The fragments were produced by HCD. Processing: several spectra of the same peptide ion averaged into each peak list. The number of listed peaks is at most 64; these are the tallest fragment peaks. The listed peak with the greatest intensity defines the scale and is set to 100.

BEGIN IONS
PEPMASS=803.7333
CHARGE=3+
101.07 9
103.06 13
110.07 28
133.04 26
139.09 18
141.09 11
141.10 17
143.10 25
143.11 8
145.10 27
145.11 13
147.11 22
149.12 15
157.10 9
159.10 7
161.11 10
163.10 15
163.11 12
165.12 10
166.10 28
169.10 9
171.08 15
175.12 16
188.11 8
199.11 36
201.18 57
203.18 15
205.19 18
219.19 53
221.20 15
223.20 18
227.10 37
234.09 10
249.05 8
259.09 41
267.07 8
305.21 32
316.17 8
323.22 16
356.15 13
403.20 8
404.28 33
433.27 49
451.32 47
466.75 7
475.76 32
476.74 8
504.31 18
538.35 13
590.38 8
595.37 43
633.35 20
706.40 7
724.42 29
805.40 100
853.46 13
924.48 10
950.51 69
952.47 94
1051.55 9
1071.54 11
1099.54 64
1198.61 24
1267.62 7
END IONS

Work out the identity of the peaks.
101.07	imm(Q)
133.04	imm(C(cam))
199.11	TP internal
227.10	PE internal
259.09	EE internal
305.21	cleaved tag
356.15	PEE internal
433.27	b1
451.32	y1
466.75	y6-H2O++
475.76	y6++
504.31	b2
538.35	y2
595.37	y3
633.35	b3
706.40	y4-H2O
724.42	y4
805.40	b5
853.46	y5
924.48	a6
950.51	y6
952.47	b6
1051.55	y7
1071.54	a7
1099.54	b7
1198.61	b8

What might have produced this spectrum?
(itraq8)-QAEGDFFVC(cam)TPEEGSK(itraq8) (confidence 0.99)

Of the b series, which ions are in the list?
b1, b2, b3, b5, b6, b7 and b8.

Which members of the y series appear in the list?
y1, y2, y3, y4, y5, y6 and y7.

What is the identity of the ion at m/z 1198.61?
The m/z 1198.61 peak is b8, meaning the first 8 residues (QAEGDFFV), charge 1+.

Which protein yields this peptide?
Quinone-dependent D-lactate dehydrogenase (dld, P06149), residues 414 to 429.